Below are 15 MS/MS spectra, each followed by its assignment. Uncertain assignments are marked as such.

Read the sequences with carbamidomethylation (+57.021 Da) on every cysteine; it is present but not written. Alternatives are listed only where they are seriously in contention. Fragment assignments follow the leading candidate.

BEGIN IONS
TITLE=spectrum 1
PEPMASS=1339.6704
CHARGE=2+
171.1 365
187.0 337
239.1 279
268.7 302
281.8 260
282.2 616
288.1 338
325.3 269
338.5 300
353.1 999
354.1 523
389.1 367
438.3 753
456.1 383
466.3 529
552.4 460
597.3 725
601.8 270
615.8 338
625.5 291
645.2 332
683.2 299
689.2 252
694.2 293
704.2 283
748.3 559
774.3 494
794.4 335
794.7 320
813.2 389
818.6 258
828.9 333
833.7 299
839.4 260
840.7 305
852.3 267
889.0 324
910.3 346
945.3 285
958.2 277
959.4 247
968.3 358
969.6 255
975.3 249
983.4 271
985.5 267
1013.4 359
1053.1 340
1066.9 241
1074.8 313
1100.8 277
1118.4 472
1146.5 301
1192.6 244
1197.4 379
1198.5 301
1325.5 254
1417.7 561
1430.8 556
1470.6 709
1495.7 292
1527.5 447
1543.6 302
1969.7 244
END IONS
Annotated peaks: 689.2: y5; 958.2: y8; 1470.6: y13; 1527.5: y14; 828.9: y15^2; 985.5: y18^2; 282.2: b3; 353.1: b4; 466.3: b5; 597.3: b6; 839.4: b8; 910.3: b9; 325.3: a4
Suggested sequence: [Gln->pyro-Glu]-QVAAIMLEALQGEGGIRPGDMTYFK (almost certain, 99%)
Elemental formula: C119H188N30O36S2 | Cleavages seen: 12 of 24 | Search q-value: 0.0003

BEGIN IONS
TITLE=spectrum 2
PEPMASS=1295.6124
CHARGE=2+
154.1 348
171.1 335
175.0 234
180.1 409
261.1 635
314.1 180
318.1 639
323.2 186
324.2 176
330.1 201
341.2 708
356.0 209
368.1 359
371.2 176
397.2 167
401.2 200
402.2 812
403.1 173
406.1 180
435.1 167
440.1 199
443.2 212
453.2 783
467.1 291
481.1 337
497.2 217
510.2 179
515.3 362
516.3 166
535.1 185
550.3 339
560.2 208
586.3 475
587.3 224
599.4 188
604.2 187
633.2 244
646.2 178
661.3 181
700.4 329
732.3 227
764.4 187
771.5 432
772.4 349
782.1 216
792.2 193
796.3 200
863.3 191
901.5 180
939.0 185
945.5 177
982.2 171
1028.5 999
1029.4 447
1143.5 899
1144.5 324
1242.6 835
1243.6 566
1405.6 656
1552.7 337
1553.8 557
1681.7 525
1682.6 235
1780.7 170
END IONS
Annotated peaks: 175.0: y1; 402.2: y3; 515.3: y4; 586.3: y5; 700.4: y6; 771.5: y7; 1028.5: y9; 1143.5: y10; 1242.6: y11; 1405.6: y12; 1552.7: y13; 1681.7: y14; 1780.7: y15; 261.1: b2; 318.1: b3; 481.1: b4; 792.2: b7-H2O; 453.2: a4; 403.1: y3 iso1; 516.3: y4 iso1; 587.3: y5 iso1; 1029.4: y9 iso1; 1144.5: y10 iso1; 1243.6: y11 iso1; 1682.6: y14 iso1
Suggested sequence: IM[Oxidation]GYVDDVEFYVDQEANAIQVR (almost certain, 99%)
Elemental formula: C114H172N28O39S | Cleavages seen: 16 of 21 | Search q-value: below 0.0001

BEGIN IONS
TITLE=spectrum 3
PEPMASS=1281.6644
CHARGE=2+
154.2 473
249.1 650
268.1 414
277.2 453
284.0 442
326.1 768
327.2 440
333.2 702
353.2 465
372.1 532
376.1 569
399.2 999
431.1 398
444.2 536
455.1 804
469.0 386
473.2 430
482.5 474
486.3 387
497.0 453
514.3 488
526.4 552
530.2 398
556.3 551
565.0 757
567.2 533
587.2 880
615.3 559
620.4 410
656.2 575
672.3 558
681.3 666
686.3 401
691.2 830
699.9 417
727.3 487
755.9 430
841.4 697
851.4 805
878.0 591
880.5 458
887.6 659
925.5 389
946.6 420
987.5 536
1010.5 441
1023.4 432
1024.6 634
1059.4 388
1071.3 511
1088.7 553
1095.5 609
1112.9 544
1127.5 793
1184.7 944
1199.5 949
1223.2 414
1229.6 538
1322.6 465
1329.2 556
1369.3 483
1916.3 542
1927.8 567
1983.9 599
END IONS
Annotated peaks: 672.3: y6; 987.5: y9; 1199.5: y11; 277.2: b2; 249.1: a2
Suggested sequence: YLEELNEDVEELVTTLQQLGVK (about even, 60%)

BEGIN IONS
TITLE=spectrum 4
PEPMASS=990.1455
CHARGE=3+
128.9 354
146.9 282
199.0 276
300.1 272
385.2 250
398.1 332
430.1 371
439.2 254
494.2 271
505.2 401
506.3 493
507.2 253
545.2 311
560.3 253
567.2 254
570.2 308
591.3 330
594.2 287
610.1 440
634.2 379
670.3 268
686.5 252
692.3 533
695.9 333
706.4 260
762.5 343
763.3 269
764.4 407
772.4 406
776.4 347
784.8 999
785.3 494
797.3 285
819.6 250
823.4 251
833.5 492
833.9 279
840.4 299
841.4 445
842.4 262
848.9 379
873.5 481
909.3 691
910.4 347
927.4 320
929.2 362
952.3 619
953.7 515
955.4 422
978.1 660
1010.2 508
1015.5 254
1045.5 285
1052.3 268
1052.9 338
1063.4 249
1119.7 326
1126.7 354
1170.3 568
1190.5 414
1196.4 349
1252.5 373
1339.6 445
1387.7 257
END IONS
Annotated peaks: 146.9: y1; 505.2: y5; 762.5: y8; 833.5: y9; 1063.4: y11; 199.0: b4^2; 494.2: b5; 692.3: b7; 823.4: b8; 952.3: b9; 1252.5: b12; 670.3: b13^2; 953.7: b19^2; 1045.5: y11-H2O; 1339.6: b27^2 or b13
Suggested sequence: SDHGPVVMEVNSSPGLEGIETATGVDVSGK (highly likely, 90%)
Elemental formula: C124H202N34O48S | Cleavages seen: 12 of 29 | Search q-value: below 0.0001

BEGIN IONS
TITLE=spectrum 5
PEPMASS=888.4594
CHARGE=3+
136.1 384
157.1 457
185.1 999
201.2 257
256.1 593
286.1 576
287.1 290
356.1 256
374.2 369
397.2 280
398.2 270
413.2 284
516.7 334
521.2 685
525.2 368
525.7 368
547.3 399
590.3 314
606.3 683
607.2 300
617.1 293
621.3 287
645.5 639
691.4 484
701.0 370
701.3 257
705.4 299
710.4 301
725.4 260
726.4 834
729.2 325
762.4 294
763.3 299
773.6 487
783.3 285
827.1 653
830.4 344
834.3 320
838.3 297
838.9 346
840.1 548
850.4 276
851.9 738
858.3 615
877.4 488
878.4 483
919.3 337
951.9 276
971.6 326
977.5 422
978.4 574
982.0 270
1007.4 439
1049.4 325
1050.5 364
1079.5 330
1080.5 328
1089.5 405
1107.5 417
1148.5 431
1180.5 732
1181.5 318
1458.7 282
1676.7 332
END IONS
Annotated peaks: 621.3: y5; 834.3: y7; 1079.5: y9; 1180.5: y10; 725.4: y13^2; 838.9: y15^2; 1148.5: y21^2; 827.1: y23^3; 185.1: b2; 256.1: b3; 858.3: b17^2; 157.1: a2; 1181.5: y10 iso1
Suggested sequence: IAAIGQTFDAPEGLVTMNVNHHISK (highly likely, 90%)
Elemental formula: C117H187N33O36S | Cleavages seen: 10 of 24 | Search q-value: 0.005

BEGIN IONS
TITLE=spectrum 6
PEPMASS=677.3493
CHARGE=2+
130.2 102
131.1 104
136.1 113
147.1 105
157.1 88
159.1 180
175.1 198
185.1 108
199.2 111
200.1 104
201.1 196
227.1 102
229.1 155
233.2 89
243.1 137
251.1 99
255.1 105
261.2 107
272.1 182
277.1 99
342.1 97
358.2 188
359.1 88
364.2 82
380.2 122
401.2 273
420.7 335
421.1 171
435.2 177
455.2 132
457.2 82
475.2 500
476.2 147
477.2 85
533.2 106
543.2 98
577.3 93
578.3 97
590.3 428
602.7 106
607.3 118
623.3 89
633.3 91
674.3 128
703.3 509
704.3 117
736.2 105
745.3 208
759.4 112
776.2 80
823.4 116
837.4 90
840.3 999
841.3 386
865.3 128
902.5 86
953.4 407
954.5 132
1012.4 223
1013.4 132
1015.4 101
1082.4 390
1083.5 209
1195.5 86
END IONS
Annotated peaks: 175.1: y1; 475.2: y3; 590.3: y4; 703.3: y5; 840.3: y6; 420.7: y6^2; 953.4: y7; 1082.4: y8; 1195.5: y9; 272.1: b3; 401.2: b4; 157.1: y1-H2O; 457.2: y3-H2O; 823.4: y6-NH3; 633.3: b6-H2O; 131.1: a2; 623.3: a6; 476.2: y3 iso1; 704.3: y5 iso1; 841.3: y6 iso1; 954.5: y7 iso1; 1083.5: y8 iso1
Suggested sequence: SAIEIHIDWNR (almost certain, 99%)
Elemental formula: C60H92N18O18 | Cleavages seen: 8 of 10 | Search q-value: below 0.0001

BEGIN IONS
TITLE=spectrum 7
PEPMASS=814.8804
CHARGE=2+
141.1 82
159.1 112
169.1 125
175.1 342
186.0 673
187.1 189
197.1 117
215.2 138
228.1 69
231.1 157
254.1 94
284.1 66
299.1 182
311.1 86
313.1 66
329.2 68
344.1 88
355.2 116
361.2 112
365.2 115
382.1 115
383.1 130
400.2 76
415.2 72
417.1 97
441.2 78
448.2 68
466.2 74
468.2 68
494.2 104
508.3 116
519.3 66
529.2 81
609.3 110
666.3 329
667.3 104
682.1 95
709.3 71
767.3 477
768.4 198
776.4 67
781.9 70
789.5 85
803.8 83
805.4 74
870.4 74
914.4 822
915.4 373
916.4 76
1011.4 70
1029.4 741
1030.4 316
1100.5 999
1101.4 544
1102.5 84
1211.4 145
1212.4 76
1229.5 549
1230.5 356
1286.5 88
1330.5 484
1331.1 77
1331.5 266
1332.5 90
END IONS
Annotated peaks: 175.1: y1; 361.2: y3; 508.3: y4; 609.3: y5; 666.3: y6; 767.3: y7; 914.4: y8; 1029.4: y9; 1100.5: y10; 1229.5: y11; 1330.5: y12; 186.0: b2; 299.1: b3; 400.2: b4; 529.2: b5; 344.1: y3-NH3; 1011.4: y9-H2O; 1211.4: y11-H2O; 169.1: b2-NH3; 382.1: b4-H2O; 383.1: b4-NH3; 667.3: y6 iso1; 768.4: y7 iso1; 915.4: y8 iso1; 1030.4: y9 iso1; 1101.4: y10 iso1; 1230.5: y11 iso1
Suggested sequence: ANLTEADFTGTFADR (almost certain, 99%)
Elemental formula: C70H105N19O26 | Cleavages seen: 12 of 14 | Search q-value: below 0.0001

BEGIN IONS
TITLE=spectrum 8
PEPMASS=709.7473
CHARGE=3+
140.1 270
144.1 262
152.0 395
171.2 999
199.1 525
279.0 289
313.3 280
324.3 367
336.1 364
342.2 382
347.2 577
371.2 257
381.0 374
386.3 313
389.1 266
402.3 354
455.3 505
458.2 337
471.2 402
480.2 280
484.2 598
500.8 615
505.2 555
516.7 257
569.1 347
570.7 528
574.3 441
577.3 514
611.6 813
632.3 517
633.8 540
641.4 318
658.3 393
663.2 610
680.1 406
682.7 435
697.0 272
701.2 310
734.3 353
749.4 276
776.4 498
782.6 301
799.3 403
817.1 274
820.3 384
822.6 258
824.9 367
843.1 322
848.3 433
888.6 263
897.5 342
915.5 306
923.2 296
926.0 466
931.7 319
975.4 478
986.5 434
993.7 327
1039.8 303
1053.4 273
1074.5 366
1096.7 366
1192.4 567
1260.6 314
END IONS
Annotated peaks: 749.4: y7; 975.4: y9; 1074.5: y10; 171.2: b2; 371.2: b4; 569.1: b6; 782.6: b8; 471.2: b10^2; 1053.4: b11; 577.3: b12^2; 633.8: b13^2
Suggested sequence: VAAEVVVNTGLVLITGEITTK (highly likely, 90%)
Elemental formula: C95H167N23O31 | Cleavages seen: 9 of 20 | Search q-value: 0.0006

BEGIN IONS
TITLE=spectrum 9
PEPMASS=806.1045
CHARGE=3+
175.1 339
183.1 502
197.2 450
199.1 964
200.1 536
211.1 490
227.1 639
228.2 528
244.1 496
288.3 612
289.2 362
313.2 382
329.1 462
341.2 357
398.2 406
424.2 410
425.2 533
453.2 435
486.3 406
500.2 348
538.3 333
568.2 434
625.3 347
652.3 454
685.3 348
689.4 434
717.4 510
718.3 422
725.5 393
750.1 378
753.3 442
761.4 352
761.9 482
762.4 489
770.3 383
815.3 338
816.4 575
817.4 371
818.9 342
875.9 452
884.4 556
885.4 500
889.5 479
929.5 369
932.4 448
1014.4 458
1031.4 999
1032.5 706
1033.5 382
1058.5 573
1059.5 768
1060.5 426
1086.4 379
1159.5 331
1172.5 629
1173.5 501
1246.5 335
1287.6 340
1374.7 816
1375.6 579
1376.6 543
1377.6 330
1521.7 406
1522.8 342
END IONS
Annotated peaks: 486.3: y4; 770.3: y6; 884.4: y7; 1159.5: y9; 1287.6: y10; 1374.7: y11; 1521.7: y12; 761.9: y12^2; 227.1: b2; 1014.4: b17^2; 199.1: a2; 1031.4: y8 or y17^2; 1375.6: y11 iso1; 1522.8: y12 iso1
Suggested sequence: LLQAELNLFSQQFNQRPELK (almost certain, 99%)
Elemental formula: C109H174N30O32 | Cleavages seen: 9 of 19 | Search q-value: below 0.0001

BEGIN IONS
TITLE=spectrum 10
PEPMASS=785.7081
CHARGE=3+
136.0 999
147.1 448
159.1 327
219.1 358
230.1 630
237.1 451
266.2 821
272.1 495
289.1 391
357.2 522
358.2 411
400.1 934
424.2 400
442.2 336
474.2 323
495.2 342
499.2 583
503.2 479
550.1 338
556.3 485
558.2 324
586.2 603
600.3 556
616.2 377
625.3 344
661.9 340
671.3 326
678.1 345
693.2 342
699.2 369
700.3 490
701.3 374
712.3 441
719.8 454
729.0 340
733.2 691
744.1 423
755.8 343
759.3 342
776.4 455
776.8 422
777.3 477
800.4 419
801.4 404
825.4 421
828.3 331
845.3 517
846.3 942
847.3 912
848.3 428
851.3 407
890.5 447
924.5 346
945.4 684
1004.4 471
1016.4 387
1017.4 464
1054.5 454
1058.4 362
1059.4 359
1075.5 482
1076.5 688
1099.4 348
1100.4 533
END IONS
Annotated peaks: 147.1: y1; 503.2: y4; 776.4: y6; 890.5: y7; 1004.4: y8; 1075.5: y9; 755.8: y13^2; 586.2: b5; 733.2: b6; 846.3: b7; 945.4: b8; 1016.4: b9; 219.1: a2; 136.0: imm Y; 159.1: imm W
Suggested sequence: VFSDHM[Oxidation]LVATYANNSWQEVK (almost certain, 99%)
Elemental formula: C105H155N27O33S | Cleavages seen: 11 of 19 | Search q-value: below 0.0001

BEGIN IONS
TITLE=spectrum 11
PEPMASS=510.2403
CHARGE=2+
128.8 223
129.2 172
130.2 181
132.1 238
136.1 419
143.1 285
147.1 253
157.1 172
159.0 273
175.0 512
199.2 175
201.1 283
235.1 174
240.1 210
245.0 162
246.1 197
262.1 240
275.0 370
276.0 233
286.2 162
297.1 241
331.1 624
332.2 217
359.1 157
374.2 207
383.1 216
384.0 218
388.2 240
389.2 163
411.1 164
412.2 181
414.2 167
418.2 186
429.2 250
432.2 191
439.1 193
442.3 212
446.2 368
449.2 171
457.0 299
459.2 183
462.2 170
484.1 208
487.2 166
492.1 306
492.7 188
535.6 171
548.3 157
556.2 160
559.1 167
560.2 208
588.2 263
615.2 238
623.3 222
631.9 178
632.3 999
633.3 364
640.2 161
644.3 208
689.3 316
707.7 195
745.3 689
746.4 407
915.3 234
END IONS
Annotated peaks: 175.0: y1; 331.1: y3; 446.2: y4; 632.3: y5; 745.3: y6; 275.0: b2; 388.2: b3; 689.3: b5; 157.1: y1-H2O; 429.2: y4-NH3; 615.2: y5-NH3; 556.2: b4-H2O; 159.0: imm W; 633.3: y5 iso1; 746.4: y6 iso1
Suggested sequence: NCIWDGVR (almost certain, 99%)
Elemental formula: C43H66N14O13S | Cleavages seen: 5 of 7 | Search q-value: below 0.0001

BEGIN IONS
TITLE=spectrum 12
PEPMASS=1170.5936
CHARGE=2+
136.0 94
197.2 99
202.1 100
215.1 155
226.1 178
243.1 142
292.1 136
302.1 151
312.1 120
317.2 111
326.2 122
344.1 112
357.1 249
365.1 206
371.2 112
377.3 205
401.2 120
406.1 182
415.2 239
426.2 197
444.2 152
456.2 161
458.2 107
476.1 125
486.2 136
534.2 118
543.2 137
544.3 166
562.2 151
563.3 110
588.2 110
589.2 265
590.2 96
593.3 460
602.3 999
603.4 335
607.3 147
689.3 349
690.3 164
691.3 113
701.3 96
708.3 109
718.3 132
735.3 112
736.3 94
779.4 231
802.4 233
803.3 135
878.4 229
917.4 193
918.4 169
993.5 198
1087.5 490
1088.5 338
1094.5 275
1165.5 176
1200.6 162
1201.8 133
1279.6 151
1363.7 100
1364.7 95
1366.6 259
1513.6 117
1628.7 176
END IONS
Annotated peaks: 377.3: y3; 602.3: y5; 689.3: y6; 802.4: y7; 917.4: y8; 1087.5: y10; 544.3: y10^2; 1200.6: y11; 1363.7: y12; 243.1: b2; 444.2: b4; 607.3: b5; 735.3: b6; 312.1: b3-H2O; 426.2: b4-H2O; 589.2: b5-H2O; 718.3: b6-NH3; 215.1: a2; 302.1: a3; 136.0: imm Y; 603.4: y5 iso1; 690.3: y6 iso1; 803.3: y7 iso1; 1088.5: y10 iso1; 1201.8: y11 iso1; 1364.7: y12 iso1
Suggested sequence: EISNYQLEYLGIDISPQMVK (almost certain, 99%)
Elemental formula: C105H166N24O34S | Cleavages seen: 12 of 19 | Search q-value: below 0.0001

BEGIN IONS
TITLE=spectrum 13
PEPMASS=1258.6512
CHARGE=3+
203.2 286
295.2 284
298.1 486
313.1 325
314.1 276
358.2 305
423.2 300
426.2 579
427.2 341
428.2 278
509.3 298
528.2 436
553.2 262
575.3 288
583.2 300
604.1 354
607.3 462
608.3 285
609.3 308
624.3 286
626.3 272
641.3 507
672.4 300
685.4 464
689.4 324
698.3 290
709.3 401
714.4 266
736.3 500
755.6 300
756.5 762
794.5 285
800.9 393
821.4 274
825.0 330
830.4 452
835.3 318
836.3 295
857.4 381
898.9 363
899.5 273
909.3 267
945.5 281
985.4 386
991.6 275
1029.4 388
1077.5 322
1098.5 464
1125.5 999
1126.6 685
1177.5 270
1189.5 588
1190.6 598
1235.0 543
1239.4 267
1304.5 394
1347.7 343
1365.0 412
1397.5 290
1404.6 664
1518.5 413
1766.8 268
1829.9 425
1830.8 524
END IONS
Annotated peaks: 423.2: y3; 607.3: y5; 736.3: y6; 835.3: y7; 1189.5: y10; 1404.6: y12; 1829.9: y16; 1766.8: y32^2; 1830.8: y33^2; 685.4: b6; 756.5: b7; 857.4: b8; 985.4: b9; 1098.5: b10
Suggested sequence: NKLDTLATQLSTTETITIPTNITNPQEVEALM[Oxidation]EK (highly likely, 90%)
Elemental formula: C161H273N41O60S | Cleavages seen: 14 of 33 | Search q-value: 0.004

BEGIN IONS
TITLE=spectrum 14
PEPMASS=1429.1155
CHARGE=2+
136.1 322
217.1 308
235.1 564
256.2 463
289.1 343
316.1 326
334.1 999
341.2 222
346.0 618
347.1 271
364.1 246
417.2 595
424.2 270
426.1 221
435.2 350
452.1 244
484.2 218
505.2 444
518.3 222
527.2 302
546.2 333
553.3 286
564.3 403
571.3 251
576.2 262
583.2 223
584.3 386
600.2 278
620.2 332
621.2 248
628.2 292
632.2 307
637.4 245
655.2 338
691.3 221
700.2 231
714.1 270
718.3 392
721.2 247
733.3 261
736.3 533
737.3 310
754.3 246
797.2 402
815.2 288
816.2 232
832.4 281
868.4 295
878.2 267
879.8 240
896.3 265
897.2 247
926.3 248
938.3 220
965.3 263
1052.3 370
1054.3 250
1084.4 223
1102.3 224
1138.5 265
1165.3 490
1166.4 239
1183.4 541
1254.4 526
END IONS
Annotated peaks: 235.1: b2; 334.1: b3; 435.2: b4; 564.3: b5; 621.2: b6; 736.3: b7; 896.3: b8; 1183.4: b11; 1254.4: b12; 217.1: b2-H2O; 316.1: b3-H2O; 417.2: b4-H2O; 546.2: b5-H2O; 718.3: b7-H2O; 878.2: b8-H2O; 965.3: b9-H2O; 1052.3: b10-H2O; 868.4: a8; 136.1: imm Y; 737.3: b7 iso1
Suggested sequence: M[Oxidation]SVTEGDCSSLASECAGYFDTVIAAIS (highly likely, 90%)
Elemental formula: C118H185N29O47S3 | Cleavages seen: 9 of 26 | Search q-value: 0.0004

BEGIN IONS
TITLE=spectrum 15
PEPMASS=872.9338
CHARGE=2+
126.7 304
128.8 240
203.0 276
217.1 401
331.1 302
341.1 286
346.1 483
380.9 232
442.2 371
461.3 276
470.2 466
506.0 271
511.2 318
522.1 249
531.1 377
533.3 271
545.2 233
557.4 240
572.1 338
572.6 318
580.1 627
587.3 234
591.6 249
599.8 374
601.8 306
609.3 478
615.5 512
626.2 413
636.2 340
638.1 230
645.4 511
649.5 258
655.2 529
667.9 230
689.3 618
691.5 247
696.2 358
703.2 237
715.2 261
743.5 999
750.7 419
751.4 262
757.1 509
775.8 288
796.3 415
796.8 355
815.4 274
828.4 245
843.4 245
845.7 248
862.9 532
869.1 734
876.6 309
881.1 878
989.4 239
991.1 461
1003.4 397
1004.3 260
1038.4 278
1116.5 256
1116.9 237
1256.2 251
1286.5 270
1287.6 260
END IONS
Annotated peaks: 331.1: y3; 689.3: y6; 1003.4: y9; 1116.5: y10; 615.5: y11^2; 1286.5: y12; 217.1: b2; 346.1: b3; 691.5: y13-H2O^2; 1038.4: b10-H2O; 1004.3: y9 iso1; 1287.6: y12 iso1
Suggested sequence: SEEIGLLDAQTQEPSK (highly likely, 90%)
Elemental formula: C73H121N19O30 | Cleavages seen: 8 of 15 | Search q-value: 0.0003

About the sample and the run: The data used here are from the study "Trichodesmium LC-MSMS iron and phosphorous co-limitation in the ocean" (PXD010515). This one is from Trichodesmium erythraeum IMS101. Sample conditions: strain: IMS101. The digestion used trypsin. MS/MS acquired on Orbitrap Fusion. Low-resolution MS/MS; allow 0.5 m/z on fragment masses.